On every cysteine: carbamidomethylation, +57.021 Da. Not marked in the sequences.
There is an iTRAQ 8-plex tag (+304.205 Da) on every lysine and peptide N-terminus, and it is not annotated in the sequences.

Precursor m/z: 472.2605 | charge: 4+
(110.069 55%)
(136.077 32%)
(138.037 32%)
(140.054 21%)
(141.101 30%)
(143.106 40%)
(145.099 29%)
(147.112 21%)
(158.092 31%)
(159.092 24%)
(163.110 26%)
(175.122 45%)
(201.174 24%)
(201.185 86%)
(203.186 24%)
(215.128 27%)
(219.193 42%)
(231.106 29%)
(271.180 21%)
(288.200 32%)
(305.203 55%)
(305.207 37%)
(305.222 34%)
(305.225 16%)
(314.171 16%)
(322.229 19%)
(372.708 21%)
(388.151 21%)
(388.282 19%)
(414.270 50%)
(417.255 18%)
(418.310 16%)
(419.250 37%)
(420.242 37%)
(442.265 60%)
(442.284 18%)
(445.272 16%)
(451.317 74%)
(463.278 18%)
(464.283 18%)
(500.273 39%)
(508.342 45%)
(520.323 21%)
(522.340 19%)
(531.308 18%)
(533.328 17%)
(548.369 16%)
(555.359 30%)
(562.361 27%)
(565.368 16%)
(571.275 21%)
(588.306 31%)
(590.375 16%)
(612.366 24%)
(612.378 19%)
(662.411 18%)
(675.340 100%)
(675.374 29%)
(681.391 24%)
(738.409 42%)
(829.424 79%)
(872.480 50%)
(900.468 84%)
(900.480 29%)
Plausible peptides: {"HLGCGAVLVSGNELR": "fairly confident, 90%"}
Modifications: only the fixed ones; Explained intensity: 33%; Cleavages seen: 10 of 14; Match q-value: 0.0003
Annotated peaks:
- 110.069: H immonium
- 158.092: y1-NH3
- 175.122: y1
- 271.180: y2-NH3
- 288.200: y2
- 414.270: a1
- 442.265: b1
- 500.273: b7++
- 555.359: b2
- 571.275: y5-NH3
- 588.306: y5
- 612.378: b3
- 675.340: y6
- 829.424: b5
- 900.468: b6

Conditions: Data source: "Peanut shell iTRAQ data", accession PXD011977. The sample analysed here came from Arachis hypogaea. Sample conditions: run type: fraction series; material: shell; extract: high-pH reversed-phase peptide fraction; itraq channels: mixed treatment conditions. Digestion enzyme: trypsin. For these measurements the instrument was TripleTOF 5600.